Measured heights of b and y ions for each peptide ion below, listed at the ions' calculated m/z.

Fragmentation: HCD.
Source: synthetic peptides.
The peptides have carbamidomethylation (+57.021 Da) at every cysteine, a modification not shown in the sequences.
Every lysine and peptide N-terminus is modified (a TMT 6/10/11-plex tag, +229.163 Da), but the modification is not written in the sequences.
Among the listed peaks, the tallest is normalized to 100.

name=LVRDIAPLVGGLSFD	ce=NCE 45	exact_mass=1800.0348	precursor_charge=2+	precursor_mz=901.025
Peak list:
[1320.820:9] (b11)
[1263.799:4] (b10)
[1206.777:3] (b9)
[1107.709:18] (b8)
[994.625:4] (b7)
[897.572:25] (b6)
[826.535:11] (b5)
[713.451:46] (b4)
[660.914:20] (b11++)
[632.403:30] (b10++)
[603.892:18] (b9++)
[598.424:16] (b3)
[554.358:58] (b8++)
[497.816:100] (b7++)
[442.323:32] (b2)
[368.145:3] (y3)
[343.254:51] (b1)
[281.113:28] (y2)
[134.045:3] (y1)

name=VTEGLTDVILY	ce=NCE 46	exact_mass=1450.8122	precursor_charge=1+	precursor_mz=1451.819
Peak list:
[945.509:40] (b7)
[830.482:8] (b6)
[729.434:18] (b5)
[616.350:73] (b4)
[559.329:77] (b3)
[430.286:54] (b2)
[329.239:100] (b1)

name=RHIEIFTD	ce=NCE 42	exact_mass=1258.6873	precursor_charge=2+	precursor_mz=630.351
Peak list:
[878.541:5] (b5)
[765.457:26] (b4)
[636.414:3] (b3)
[523.330:4] (b2)
[513.308:9] (b6++)
[439.774:17] (b5++)
[386.271:11] (b1)
[383.232:100] (b4++)
[382.161:1] (y3)
[235.092:12] (y2)
[134.045:2] (y1)